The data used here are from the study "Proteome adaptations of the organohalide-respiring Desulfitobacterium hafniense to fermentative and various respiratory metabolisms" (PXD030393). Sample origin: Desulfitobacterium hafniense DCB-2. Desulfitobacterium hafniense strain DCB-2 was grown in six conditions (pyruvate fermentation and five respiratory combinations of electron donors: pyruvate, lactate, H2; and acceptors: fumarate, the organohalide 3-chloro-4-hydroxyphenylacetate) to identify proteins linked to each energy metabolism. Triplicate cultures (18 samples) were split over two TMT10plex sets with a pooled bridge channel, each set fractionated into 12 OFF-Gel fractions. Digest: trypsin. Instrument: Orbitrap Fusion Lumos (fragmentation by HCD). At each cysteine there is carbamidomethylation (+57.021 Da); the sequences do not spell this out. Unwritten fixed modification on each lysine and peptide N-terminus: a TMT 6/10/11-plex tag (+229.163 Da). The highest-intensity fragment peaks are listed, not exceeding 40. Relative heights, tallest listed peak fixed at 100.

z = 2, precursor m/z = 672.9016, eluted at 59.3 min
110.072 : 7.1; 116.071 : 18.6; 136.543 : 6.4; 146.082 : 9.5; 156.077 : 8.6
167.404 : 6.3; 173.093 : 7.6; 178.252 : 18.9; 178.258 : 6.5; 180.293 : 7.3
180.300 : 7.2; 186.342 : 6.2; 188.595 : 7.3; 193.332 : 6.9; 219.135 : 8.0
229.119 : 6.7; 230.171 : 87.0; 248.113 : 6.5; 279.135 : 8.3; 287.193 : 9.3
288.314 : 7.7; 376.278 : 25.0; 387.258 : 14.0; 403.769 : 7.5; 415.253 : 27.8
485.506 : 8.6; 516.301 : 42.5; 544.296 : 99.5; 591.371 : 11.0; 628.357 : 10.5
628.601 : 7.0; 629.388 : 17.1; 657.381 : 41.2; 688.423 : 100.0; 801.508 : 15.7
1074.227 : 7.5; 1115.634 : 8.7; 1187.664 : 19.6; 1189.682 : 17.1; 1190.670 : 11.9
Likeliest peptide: GQEIPSQK - 99%
Formula: C53[13C]8H103N13[15N]2O18
Calculated mass: 1343.7815 Da
Error: +5.3 ppm
Explained intensity: 65%
Bond coverage: 6 of 7
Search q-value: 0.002
Organism: Desulfitobacterium hafniense
Labelled peaks:
230.17 → intact tag
287.19 → b1
376.28 → y1
387.26 → a2
415.25 → b2
516.30 → a3
544.30 → b3
591.37 → y3
629.39 → a4
657.38 → b4
688.42 → y4
801.51 → y5